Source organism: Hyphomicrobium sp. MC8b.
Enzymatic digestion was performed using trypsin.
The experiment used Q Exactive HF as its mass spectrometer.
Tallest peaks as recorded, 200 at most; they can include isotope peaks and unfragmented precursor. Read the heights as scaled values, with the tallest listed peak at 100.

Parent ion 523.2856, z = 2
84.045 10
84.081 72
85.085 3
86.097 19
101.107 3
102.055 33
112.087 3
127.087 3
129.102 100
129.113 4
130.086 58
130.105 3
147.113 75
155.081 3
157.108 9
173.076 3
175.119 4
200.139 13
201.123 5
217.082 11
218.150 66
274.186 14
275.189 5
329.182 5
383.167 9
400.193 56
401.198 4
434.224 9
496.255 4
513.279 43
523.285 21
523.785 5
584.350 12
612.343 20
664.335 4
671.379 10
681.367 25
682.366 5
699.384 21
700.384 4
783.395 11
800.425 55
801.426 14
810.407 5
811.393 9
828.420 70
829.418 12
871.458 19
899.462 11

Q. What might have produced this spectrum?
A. RQDLVSQ(deam)AK
Match probability: 0.99

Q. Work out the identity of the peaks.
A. 84.045 immonium Q-17, 84.081 immonium K-17, 85.085 immonium K-17+i, 86.097 immonium L/I, 101.107 immonium K, 112.087 immonium R-17, 129.102 y1-18, 129.113 a1, 130.086 y1-17, 130.105 y1-18+i, 147.113 y1, 200.139 y2-18, 201.123 y2-17, 217.082 int SQ(deam), 218.150 y2, 329.182 y3-18, 383.167 b3-17, 400.193 b3, 401.198 b3+i, 434.224 y4, 496.255 b4-17, 513.279 b4, 523.285 prec^2, 523.785 prec^2+i, 584.350 a5, 612.343 b5, 671.379 a6, 681.367 b6-18, 682.366 b6-18+i, 699.384 b6, 700.384 b6+i, 800.425 a7, 801.426 a7+i, 810.407 b7-18, 811.393 b7-17, 828.420 b7, 829.418 b7+i, 871.458 y8-18, 899.462 b8

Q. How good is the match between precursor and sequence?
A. Calculated m/z: 523.2855; error: +0.3 ppm.

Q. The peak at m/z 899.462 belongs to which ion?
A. The peak at m/z 899.462 comes from b8, that is, the first 8 residues (RQDLVSQA), charge 1+.

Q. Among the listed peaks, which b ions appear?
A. b3, b4, b5, b6, b7 and b8.

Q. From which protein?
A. Polyribonucleotide nucleotidyltransferase (pnp, A0A1I7NTK7, Hyphomicrobium facile), residues 265 to 273.